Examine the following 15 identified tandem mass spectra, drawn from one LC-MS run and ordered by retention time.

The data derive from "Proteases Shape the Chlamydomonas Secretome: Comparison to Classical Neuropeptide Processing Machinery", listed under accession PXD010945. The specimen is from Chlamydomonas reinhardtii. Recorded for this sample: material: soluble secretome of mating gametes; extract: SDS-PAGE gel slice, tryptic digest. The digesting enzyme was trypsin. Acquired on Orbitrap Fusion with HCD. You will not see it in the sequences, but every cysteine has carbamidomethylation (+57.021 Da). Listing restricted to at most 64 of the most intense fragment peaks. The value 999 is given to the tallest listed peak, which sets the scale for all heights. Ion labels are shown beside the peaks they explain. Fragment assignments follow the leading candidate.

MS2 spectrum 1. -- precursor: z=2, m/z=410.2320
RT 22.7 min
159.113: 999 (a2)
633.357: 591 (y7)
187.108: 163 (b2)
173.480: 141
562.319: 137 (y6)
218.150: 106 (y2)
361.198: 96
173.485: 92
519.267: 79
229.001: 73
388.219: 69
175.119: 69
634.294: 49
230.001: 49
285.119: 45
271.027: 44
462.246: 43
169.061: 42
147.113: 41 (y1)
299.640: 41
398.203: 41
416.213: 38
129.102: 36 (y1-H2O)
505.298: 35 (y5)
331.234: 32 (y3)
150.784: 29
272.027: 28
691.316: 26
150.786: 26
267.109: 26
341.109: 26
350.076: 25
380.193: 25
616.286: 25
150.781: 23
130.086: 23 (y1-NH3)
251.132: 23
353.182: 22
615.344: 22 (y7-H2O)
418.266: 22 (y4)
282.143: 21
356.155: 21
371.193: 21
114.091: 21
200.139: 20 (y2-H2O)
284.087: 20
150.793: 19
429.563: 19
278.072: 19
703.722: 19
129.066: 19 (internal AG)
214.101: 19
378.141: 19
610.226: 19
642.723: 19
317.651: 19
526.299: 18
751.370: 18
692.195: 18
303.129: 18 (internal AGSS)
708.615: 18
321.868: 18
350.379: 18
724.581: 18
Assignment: SVAGSSLAK
Confidence in the match: almost certain, 99%
Modifications: none
Cleavages seen: 7 of 8
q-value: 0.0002

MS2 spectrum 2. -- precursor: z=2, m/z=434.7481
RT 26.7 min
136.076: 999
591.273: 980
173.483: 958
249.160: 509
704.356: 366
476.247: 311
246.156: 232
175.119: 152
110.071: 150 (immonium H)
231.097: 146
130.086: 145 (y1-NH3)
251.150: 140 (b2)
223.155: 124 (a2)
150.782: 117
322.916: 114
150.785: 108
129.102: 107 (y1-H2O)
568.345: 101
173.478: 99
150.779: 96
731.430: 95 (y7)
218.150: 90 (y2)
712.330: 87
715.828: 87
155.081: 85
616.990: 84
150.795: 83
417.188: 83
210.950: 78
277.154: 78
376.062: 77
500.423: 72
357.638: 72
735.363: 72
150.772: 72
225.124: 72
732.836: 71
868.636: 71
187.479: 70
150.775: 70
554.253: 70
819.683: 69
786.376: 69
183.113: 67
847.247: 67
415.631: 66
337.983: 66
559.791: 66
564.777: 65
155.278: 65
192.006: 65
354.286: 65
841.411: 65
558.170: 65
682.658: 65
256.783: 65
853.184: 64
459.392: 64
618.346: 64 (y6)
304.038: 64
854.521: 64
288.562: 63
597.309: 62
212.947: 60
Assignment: HLLDTAAK
Confidence in the match: highly likely, 90%
Modifications: none
Cleavages seen: 3 of 7
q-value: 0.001

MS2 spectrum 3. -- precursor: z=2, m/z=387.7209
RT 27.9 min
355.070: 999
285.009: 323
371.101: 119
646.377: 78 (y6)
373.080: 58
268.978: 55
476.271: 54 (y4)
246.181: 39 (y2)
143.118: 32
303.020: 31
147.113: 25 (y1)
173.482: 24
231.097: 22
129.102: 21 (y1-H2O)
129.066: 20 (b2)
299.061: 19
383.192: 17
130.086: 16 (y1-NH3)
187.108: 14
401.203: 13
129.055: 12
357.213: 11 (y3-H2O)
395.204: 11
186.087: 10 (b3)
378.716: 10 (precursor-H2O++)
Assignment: GAGITEVK
Confidence in the match: highly likely, 90%
Modifications: none
Cleavages seen: 5 of 7
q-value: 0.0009

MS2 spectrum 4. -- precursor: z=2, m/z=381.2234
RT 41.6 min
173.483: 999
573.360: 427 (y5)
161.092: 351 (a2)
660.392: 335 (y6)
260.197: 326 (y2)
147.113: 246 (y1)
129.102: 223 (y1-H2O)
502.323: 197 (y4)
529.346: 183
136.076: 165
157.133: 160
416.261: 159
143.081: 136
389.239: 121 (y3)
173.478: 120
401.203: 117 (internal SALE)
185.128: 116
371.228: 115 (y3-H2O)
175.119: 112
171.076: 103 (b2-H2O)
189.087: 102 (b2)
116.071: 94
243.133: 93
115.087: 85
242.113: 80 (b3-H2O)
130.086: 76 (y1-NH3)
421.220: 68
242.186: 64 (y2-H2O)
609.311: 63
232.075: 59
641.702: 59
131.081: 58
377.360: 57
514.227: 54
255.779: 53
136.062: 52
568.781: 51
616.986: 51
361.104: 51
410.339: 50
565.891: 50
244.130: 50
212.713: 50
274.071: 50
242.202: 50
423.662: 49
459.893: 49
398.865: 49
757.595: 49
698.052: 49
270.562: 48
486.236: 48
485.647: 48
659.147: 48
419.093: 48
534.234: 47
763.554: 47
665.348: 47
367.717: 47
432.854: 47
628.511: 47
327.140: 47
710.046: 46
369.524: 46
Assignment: TSALELK
Confidence in the match: almost certain, 99%
Modifications: none
Cleavages seen: 6 of 6
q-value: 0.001

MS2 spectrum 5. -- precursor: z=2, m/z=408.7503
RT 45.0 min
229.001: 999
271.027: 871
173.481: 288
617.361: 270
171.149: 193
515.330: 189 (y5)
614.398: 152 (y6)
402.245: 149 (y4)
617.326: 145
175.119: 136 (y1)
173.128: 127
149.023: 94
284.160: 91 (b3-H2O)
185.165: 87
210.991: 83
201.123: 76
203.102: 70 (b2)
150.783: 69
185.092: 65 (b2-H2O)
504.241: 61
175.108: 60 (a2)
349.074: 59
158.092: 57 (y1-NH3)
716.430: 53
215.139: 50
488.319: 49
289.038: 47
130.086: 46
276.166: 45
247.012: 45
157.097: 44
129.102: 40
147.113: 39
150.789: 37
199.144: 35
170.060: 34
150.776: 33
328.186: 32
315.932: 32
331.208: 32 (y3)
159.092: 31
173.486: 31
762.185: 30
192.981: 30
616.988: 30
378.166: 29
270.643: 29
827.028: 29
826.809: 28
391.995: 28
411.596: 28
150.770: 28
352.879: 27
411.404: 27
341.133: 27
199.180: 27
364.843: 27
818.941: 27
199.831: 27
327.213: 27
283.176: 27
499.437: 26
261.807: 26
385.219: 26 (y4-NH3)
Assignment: TTVLAGVR
Confidence in the match: almost certain, 99%
Modifications: none
Cleavages seen: 5 of 7
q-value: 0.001

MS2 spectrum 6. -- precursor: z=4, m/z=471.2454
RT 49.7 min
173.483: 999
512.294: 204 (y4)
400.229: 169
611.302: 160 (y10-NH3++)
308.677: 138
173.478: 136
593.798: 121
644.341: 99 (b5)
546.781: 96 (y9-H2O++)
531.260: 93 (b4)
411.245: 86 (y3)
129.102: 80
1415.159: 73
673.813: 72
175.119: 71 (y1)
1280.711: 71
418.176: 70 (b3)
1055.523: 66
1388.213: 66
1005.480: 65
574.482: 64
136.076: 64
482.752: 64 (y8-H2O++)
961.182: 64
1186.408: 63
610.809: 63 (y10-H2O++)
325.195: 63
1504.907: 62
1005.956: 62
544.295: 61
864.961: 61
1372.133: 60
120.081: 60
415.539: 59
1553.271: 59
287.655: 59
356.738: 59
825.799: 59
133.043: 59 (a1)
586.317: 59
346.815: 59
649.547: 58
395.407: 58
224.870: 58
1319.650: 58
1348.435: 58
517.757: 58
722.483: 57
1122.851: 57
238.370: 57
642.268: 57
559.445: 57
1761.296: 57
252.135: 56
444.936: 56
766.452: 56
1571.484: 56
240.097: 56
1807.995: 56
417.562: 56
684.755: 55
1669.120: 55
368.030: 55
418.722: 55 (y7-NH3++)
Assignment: CKELLQQEQNVTHVR
Confidence in the match: highly likely, 90%
Modifications: only the fixed ones
Cleavages seen: 6 of 14
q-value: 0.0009

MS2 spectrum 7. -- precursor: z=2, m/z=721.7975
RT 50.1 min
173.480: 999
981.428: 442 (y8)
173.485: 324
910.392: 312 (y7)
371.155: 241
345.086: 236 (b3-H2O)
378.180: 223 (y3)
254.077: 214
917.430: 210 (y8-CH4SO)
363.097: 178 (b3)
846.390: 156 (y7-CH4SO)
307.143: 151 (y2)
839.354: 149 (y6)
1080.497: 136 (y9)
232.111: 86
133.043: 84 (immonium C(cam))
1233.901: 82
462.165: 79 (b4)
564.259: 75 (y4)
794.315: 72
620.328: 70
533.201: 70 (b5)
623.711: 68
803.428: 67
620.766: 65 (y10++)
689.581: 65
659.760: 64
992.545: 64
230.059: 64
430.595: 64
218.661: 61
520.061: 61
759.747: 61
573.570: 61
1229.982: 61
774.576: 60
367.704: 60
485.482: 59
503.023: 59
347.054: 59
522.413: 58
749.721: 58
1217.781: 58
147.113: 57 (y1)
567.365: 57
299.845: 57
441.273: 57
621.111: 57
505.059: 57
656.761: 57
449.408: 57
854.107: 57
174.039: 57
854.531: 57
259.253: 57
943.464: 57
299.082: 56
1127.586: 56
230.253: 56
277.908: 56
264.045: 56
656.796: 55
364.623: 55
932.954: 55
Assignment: DSCVAAM[Oxidation]QWACK
Confidence in the match: almost certain, 99%
Modifications: oxidation on M7
Cleavages seen: 9 of 11
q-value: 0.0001

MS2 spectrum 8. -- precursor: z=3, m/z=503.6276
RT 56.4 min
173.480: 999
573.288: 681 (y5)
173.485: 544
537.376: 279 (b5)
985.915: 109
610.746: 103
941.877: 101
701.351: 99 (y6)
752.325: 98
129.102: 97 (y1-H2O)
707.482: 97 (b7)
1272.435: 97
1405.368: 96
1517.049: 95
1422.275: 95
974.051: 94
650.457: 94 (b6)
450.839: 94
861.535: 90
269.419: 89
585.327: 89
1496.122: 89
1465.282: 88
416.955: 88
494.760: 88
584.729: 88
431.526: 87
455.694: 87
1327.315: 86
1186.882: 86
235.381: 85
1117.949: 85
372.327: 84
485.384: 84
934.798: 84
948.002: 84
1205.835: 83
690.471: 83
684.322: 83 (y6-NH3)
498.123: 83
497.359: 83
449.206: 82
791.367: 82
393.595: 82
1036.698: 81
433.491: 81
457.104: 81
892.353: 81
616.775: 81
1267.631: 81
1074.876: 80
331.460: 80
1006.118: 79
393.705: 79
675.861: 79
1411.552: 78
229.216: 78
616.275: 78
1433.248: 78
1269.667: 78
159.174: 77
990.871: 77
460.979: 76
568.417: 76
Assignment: KPVVLLGTQPEAEK
Confidence in the match: highly likely, 90%
Modifications: none
Cleavages seen: 5 of 13
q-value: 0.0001

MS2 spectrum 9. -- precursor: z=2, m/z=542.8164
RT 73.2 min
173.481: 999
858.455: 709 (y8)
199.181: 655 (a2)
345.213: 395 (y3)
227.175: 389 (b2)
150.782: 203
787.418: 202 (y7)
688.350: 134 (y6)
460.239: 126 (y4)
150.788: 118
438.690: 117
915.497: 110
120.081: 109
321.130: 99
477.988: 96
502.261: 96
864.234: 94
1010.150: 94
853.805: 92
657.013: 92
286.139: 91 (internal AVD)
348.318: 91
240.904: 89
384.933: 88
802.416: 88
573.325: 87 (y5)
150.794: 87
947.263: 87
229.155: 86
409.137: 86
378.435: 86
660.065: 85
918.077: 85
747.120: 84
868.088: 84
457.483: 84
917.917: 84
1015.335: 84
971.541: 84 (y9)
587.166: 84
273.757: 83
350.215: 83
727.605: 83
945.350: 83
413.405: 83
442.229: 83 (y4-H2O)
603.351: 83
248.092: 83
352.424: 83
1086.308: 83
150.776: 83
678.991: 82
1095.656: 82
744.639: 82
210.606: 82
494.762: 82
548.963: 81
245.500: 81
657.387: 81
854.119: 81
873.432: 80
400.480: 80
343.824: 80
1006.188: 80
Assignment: IIAVDIDPTK
Confidence in the match: almost certain, 99%
Modifications: none
Cleavages seen: 7 of 9
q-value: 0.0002

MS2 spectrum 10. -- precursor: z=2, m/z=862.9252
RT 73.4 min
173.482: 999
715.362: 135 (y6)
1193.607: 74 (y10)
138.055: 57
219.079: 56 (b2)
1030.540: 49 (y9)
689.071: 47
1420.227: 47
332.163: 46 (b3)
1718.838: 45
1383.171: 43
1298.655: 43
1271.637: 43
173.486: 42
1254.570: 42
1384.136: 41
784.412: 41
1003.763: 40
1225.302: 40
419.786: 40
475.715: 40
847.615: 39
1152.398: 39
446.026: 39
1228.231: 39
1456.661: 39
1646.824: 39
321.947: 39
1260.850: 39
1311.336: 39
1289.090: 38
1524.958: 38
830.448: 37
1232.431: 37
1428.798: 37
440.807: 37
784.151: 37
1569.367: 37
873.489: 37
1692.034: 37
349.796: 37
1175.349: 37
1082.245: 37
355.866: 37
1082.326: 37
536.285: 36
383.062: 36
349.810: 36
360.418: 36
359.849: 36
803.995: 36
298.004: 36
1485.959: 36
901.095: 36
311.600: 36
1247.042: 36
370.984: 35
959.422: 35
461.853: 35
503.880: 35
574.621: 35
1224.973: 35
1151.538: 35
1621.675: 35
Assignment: AM[Oxidation]LAEYTTIPEENVK
Confidence in the match: highly likely, 90%
Modifications: oxidation on M2
Cleavages seen: 5 of 14
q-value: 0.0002

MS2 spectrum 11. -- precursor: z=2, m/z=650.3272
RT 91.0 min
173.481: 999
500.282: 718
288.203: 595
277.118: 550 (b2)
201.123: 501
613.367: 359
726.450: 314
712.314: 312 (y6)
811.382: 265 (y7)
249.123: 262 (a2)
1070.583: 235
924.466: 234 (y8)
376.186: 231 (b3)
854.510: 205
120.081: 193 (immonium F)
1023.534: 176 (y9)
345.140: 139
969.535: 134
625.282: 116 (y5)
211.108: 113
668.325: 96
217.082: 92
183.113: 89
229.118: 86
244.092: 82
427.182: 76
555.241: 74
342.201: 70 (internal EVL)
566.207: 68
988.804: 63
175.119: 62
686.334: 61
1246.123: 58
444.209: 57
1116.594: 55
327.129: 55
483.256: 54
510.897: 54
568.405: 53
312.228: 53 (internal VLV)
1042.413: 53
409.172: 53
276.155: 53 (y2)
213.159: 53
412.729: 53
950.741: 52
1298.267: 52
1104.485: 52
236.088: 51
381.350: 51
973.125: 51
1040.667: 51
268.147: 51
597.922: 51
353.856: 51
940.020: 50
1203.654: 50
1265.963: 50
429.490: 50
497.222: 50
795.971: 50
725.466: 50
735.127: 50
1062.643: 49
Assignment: FEVLVSSFDEK
Confidence in the match: almost certain, 99%
Modifications: none
Cleavages seen: 6 of 10
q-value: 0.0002
Probably mixed in: EVTDQLLPDLR, charge 2, m/z 649.85; its peaks: y1 175.119, b2 229.118, y2 288.203, y4 500.282, y5 613.367, b6 686.334, y6 726.450, y7 854.510, y8 969.535, y9 1070.583

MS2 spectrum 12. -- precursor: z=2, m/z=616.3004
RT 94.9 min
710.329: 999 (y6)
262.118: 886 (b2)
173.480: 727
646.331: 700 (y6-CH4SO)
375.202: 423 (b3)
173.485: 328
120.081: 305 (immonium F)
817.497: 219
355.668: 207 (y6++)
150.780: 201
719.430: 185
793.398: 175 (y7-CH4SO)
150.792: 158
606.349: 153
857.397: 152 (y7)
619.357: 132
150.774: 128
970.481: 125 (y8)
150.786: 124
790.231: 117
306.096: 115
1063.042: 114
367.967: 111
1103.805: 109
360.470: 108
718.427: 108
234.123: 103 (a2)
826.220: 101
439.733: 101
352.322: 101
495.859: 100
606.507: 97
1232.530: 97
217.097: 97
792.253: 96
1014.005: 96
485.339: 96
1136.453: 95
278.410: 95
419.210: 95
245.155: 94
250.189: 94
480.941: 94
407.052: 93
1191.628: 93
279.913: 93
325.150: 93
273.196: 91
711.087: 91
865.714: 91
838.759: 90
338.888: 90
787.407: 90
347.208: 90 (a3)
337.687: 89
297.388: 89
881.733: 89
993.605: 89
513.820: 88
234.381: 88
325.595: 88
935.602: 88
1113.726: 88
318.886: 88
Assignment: FNLFPGYM[Oxidation]AR
Confidence in the match: highly likely, 90%
Modifications: oxidation on M8
Cleavages seen: 3 of 9
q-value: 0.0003

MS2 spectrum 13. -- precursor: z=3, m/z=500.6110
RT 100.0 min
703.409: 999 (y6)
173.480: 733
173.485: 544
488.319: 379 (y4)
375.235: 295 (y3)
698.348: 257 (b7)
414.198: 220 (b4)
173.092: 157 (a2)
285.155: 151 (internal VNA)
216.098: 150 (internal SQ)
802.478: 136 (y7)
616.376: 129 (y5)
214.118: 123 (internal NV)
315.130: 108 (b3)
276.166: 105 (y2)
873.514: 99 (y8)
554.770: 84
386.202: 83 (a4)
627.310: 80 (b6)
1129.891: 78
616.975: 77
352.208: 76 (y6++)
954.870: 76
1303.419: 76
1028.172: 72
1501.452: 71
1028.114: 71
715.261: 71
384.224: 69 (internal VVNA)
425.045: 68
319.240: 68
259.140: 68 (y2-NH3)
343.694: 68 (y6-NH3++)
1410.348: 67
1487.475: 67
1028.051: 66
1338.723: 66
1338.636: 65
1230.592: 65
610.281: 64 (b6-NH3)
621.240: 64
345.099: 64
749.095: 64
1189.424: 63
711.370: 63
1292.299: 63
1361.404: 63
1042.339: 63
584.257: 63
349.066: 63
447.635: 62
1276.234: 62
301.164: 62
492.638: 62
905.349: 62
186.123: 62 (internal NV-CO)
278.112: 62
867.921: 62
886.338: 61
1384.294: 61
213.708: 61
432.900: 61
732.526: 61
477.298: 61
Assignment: AENVVNAVSQIVTR
Confidence in the match: almost certain, 99%
Modifications: none
Cleavages seen: 9 of 13
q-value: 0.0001

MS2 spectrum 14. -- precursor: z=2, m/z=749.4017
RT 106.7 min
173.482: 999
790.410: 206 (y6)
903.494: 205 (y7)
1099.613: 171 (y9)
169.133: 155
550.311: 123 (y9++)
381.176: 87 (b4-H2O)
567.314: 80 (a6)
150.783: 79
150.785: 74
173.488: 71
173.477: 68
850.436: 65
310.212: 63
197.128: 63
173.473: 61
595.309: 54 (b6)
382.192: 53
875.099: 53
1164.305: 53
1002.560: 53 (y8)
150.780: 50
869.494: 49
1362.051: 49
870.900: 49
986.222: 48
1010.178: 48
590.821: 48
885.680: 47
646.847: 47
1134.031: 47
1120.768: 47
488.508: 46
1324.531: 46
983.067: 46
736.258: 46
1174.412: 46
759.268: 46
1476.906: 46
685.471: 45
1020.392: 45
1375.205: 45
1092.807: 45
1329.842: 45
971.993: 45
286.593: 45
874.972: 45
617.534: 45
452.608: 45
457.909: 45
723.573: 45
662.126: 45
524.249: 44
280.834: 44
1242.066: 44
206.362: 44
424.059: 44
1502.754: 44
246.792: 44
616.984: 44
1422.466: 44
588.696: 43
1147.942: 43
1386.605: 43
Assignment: [Gln->pyro-Glu]-QVTSPVLWENTIK
Confidence in the match: highly likely, 90%
Modifications: cyclisation to pyroglutamate on the N-terminus
Cleavages seen: 4 of 12
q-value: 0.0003

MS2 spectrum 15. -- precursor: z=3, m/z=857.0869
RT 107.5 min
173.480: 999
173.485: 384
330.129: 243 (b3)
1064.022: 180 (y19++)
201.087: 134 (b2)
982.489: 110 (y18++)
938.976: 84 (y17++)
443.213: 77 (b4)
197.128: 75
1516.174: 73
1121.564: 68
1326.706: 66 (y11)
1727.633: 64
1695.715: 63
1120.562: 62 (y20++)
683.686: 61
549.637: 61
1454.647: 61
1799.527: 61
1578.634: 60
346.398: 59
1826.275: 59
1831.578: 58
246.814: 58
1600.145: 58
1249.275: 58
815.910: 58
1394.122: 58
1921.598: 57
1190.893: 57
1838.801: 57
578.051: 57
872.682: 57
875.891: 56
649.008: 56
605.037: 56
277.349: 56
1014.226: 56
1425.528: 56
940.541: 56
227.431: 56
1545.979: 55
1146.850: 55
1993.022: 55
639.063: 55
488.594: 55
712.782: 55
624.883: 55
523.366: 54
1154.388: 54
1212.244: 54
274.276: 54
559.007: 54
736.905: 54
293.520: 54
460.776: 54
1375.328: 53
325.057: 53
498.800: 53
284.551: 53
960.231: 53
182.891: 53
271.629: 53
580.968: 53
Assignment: AEEIYSSSYAAAAYLESINFNKK
Confidence in the match: highly likely, 90%
Modifications: none
Cleavages seen: 6 of 22
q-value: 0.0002